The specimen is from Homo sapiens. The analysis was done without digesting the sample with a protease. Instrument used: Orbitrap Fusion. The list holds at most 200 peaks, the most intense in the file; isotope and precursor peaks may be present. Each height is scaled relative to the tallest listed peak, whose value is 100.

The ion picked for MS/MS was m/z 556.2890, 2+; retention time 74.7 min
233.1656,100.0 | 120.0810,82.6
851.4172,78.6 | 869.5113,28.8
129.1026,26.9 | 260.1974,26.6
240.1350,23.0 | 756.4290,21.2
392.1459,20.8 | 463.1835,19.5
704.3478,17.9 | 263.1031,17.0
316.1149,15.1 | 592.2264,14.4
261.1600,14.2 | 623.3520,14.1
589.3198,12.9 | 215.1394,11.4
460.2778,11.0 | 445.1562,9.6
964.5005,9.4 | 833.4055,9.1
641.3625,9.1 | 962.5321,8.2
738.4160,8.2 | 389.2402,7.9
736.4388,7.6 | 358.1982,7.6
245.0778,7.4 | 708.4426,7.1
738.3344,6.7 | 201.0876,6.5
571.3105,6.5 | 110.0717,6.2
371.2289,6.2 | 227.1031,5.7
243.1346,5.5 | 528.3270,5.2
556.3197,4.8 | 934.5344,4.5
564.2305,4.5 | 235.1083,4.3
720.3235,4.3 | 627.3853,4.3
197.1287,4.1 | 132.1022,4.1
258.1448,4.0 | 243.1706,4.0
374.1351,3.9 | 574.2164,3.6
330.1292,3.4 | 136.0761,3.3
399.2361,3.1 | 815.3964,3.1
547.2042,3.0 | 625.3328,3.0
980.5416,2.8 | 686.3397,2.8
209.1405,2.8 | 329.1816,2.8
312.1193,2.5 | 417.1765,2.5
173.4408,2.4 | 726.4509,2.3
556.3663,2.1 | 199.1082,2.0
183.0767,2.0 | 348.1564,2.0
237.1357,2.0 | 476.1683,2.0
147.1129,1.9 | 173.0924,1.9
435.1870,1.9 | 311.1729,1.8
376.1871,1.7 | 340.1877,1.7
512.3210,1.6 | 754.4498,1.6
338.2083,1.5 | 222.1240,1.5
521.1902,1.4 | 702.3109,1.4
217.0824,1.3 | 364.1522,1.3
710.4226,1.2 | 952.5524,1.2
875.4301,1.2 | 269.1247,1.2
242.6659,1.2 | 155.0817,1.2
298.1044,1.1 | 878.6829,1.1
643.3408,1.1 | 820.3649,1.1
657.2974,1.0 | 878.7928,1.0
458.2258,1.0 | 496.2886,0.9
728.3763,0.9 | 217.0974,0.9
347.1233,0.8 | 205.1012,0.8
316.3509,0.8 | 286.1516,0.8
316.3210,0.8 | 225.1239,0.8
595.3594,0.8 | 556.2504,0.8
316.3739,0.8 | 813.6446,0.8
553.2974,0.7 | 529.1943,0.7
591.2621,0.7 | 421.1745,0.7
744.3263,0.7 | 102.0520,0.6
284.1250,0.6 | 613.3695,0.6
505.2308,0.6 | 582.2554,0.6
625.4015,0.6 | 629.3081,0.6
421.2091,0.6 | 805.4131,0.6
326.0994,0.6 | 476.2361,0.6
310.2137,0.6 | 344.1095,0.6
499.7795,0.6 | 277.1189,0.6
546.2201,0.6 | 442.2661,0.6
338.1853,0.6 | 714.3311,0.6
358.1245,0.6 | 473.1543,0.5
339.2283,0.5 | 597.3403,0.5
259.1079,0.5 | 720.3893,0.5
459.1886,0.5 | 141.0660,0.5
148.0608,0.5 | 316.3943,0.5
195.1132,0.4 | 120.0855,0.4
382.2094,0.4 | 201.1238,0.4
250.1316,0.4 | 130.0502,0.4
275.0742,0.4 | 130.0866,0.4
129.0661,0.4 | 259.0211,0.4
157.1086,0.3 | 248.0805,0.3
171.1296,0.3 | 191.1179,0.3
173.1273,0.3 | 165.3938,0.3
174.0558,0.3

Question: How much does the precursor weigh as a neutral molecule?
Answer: The neutral mass is 1110.563 Da, from (m/z − 1.00728) × 2.

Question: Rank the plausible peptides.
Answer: FIFDEAEKL - very strong

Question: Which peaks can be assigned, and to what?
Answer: 120.0810 [imm(F)]; 132.1022 [y1]; 173.0924 [int EA-CO]; 183.0767 [int EA-H2O]; 201.0876 [int EA]; 217.0824 [int DE-CO]; 233.1656 [a2]; 235.1083 [int FD-CO]; 240.1350 [int EK-H2O]; 243.1706 [y2-NH3]; 245.0778 [int DE]; 258.1448 [int EK]; 260.1974 [y2]; 261.1600 [b2]; 263.1031 [int FD]; 298.1044 [int DEA-H2O]; 311.1729 [int AEK-H2O]; 312.1193 [int EAE-H2O]; 316.1149 [int DEA]; 329.1816 [int AEK]; 330.1292 [int EAE]; 371.2289 [y3-H2O]; 374.1351 [int FDE-H2O]; 376.1871 [int IFD]; 389.2402 [y3]; 392.1459 [int FDE]; 442.2661 [y4-H2O]; 445.1562 [int DEAE]; 458.2258 [int EAEK]; 460.2778 [y4]; 463.1835 [int FDEA]; 505.2308 [int IFDE]; 571.3105 [y5-H2O]; 589.3198 [y5]; 686.3397 [y6-H2O]; 704.3478 [y6]; 833.4055 [y7-H2O]; 851.4172 [y7]; 964.5005 [y8]